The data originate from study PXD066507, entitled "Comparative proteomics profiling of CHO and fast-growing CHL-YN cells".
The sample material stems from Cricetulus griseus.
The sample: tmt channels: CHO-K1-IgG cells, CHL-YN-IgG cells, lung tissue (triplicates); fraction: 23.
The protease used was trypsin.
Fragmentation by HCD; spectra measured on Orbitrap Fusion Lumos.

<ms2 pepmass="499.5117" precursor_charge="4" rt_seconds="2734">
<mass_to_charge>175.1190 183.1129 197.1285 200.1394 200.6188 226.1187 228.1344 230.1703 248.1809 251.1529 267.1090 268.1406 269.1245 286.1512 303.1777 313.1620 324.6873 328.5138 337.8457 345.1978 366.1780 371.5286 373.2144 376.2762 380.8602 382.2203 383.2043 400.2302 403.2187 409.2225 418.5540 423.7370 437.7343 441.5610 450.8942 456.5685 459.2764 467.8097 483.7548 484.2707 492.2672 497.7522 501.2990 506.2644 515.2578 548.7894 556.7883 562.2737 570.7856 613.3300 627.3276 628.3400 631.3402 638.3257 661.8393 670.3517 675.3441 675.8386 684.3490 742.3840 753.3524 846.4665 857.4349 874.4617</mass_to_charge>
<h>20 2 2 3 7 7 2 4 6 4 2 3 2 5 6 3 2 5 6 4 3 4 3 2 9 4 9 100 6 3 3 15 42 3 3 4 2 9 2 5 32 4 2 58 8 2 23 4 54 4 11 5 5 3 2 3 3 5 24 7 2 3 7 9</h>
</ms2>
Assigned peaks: 175.1190: y1+, 200.1394: internal LN-CO, 200.6188: y3++, 226.1187: internal PQ, 228.1344: internal LN, 230.1703: tag ion, 251.1529: b2++, 267.1090: internal EH, 286.1512: y2-NH3+, 303.1777: y2+, 324.6873: b3++, 337.8457: b6+++, 345.1978: b1+, 373.2144: b4++, 380.8602: b7+++, 382.2203: y3-H2O+, 383.2043: y3-NH3+, 400.2302: y3+, 418.5540: b8+++, 437.7343: b5++, 456.5685: b9+++, 483.7548: y8-H2O++, 484.2707: b2-NH3+, 497.7522: b6-NH3++, 501.2990: b2+, 506.2644: b6++, 515.2578: y4+, 562.2737: b7-NH3++, 570.7856: b7++, 627.3276: b8++, 628.3400: y5+, 631.3402: b3-NH3+, 675.3441: b9-H2O++, 675.8386: b9-NH3++, 684.3490: b9++, 742.3840: y6+, 846.4665: a5+, 857.4349: b5-NH3+, 874.4617: b5+
Candidate sequences:
1) [TMT6plex]-DRFPEHELNIDPQR	0.99
Formula: C84[13C]4H136N25[15N]O27
Theoretical neutral mass: 1994.0173 Da
Mass error: +0.2 ppm
Matched intensity: 76%
Bond coverage: 13 of 13
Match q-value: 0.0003
Residues whose order the peaks leave open: none